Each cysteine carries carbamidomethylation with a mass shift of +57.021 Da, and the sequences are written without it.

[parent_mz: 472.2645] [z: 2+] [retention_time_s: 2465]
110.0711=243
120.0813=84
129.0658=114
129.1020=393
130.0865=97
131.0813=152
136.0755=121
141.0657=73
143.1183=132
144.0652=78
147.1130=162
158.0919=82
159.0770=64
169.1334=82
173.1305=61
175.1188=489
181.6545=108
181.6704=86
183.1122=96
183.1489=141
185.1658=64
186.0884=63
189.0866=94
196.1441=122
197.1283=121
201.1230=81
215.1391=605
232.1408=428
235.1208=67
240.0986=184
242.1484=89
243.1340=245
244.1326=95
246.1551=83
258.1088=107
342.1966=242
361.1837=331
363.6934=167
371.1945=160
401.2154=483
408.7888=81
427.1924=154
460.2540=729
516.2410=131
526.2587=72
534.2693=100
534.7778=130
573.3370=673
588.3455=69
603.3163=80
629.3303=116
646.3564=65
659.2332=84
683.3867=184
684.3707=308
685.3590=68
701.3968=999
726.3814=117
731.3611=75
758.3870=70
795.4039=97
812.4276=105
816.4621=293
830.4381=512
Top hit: IEQIVEGR, very high
Chemical formula: C40H70N12O14 | Mass error: +1.1 ppm | Backbone bonds with an ion: 7 of 7 | Protein match: Oxygen sensor histidine kinase response regulator DosT (dosT, P9WGK1) | Residues: 36-43 | Precursor neutral mass: 942.514 Da | Residues the ladder does not order: none
Ions assigned: 175.1188: y1, 232.1408: y2, 361.1837: y3, 460.2540: y4, 573.3370: y5, 701.3968: y6, 830.4381: y7, 243.1340: b2, 371.1945: b3, 158.0919: y1-NH3, 683.3867: y6-H2O, 684.3707: y6-NH3, 342.1966: y6-H2O++, 812.4276: y7-H2O, 215.1391: a2, 240.0986: int(EQ-H2O), 242.1484: int(QI), 258.1088: int(EQ)

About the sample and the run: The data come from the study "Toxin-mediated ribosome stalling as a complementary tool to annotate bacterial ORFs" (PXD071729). Sample species: Mycobacterium tuberculosis H37Rv. Protein cleavage by trypsin. MS/MS acquired on Orbitrap Eclipse.